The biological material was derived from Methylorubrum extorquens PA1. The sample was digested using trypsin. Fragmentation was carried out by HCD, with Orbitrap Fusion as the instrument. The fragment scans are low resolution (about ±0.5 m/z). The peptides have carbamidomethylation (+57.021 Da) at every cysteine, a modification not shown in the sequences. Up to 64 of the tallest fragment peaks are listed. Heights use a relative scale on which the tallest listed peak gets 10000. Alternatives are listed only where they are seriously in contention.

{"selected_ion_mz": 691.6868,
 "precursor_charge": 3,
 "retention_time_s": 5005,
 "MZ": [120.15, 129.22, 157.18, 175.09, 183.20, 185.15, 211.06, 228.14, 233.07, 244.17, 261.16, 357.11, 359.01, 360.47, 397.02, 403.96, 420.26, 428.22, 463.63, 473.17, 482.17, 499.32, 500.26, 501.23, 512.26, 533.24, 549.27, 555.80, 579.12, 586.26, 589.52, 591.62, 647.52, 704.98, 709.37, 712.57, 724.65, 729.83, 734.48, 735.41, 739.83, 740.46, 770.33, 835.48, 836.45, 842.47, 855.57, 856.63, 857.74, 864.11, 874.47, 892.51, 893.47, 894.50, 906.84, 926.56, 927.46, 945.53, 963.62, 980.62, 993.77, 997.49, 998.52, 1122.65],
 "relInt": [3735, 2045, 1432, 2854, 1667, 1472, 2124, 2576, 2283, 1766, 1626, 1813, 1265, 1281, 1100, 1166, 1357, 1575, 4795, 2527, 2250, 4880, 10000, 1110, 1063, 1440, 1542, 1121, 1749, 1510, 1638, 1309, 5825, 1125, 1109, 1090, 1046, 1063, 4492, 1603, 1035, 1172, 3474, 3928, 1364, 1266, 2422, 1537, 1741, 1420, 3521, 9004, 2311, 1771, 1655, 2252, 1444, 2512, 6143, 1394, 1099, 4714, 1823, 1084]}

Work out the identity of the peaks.
immonium F 120.15
y1-H2O 157.18
y1 175.09
b2 228.14
b3 357.11
b10^2+ 499.32
y4 500.26
y4 isotope 501.23
b11^2+ 555.80
b12^2+ 591.62
y5 647.52
b15-H2O^2+ 704.98
b6-H2O 709.37
y6 734.48
y6 isotope 735.41
y7 835.48
y7 isotope 836.45
b8 855.57
b8 isotope 856.63
y8 892.51
y8 isotope 893.47
b9 926.56
b9 isotope 927.46
y9-H2O 945.53
y9 963.62
y19^2+ 980.62
b10 997.49
b10 isotope 998.52

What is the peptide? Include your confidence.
{"LNECPLGAAALAGTSFPIDR": "99%"}

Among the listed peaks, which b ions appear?
b2, b3, b8, b9, b10, b11 and b12.